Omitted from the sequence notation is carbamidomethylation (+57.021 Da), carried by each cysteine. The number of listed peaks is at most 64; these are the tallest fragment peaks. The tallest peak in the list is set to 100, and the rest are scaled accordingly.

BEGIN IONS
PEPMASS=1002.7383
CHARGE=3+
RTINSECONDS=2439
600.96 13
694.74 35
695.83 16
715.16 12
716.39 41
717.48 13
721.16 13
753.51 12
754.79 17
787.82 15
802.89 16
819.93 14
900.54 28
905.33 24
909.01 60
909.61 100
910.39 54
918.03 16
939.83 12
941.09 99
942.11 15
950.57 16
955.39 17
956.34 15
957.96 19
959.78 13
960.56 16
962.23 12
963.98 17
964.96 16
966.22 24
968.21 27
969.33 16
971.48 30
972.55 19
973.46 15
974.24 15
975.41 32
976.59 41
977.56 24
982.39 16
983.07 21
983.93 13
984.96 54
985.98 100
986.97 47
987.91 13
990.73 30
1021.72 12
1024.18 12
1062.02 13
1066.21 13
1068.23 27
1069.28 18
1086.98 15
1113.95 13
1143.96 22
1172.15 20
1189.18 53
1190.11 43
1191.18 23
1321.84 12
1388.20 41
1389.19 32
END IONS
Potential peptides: no confident match

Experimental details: Protease used: trypsin. The fragmentation method was CID. Expect fragment mass errors of up to 0.5 m/z.